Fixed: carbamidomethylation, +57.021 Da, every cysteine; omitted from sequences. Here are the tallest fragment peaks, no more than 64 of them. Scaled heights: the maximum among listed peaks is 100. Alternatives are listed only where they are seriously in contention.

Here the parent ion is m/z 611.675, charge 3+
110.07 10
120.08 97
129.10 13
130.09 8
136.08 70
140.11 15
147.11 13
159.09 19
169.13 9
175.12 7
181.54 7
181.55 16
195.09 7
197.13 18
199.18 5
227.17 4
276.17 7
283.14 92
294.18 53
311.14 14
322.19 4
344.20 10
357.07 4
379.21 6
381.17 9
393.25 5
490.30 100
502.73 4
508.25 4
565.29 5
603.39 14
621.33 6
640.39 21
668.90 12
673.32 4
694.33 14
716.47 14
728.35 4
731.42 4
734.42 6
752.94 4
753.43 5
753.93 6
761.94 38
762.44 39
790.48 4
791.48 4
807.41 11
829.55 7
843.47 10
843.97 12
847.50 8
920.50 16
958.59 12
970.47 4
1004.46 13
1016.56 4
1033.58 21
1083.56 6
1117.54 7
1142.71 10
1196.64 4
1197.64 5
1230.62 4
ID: FYWGHK(+56.03)EILIPVFK
Confidence: fairly high
Formula: C94H133N19O19; Explained intensity: 82%; Source protein: ATP-citrate synthase (ACLY, P53396); Position in protein: 541-554; Precursor neutral mass: 1832.003 Da; Stretches of unproven order: none
Annotation:
* 490.30 = y4
* 120.08 = immonium F
* 283.14 = a2
* 136.08 = immonium Y
* 294.18 = y2
* 762.44 = y12++ isotope
* 761.94 = y12++
* 640.39 = y10++
* 159.09 = immonium W
* 197.13 = y3++
* 716.47 = y6
* 311.14 = b2
* 603.39 = y5
* 1004.46 = b7
* 147.11 = y1
* 129.10 = y1-H2O
* 843.97 = y13++ isotope
* 668.90 = y11++
* 958.59 = y8
* 843.47 = y13++
* 344.20 = PVF internal
* 110.07 = immonium H
* 1142.71 = y9
* 381.17 = WGH internal
* 130.09 = y1-NH3
* 195.09 = GH internal
* 1117.54 = b8
* 276.17 = y2-H2O
* 829.55 = y7
* 753.93 = y12-NH3++ isotope
* 379.21 = GHK(+56.03) internal
* 199.18 = IL-CO internal
* 565.29 = WGHK(+56.03) internal
* 393.25 = y3
* 753.43 = y12-NH3++
* 1230.62 = b9
* 502.73 = b7++
* 322.19 = HK(+56.03) internal
* 752.94 = y12-H2O++
* 508.25 = GHK(+56.03)E internal
* 227.17 = IL internal

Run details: Species listed for the study: Escherichia coli and Homo sapiens. Live, formaldehyde-fixed or fixed+permeabilized A549 cells labeled with 1 mM NHS ester for 30 min, Tris-quenched, formaldehyde reversed by boiling, SP3 cleanup, trypsin digest, C18 ZipTip; nanoLC C18 50 cm, Orbitrap Eclipse DDA stepped HCD. Conditions of this sample: strain: A549; material: cells; treatment: no fixation; dose: 1 mM labeling reagent; time: 30 min labeling; medium: Ham's F-12K with 10% FBS. Peptides were produced with trypsin as the protease. Instrument: Orbitrap Eclipse; fragmentation: HCD.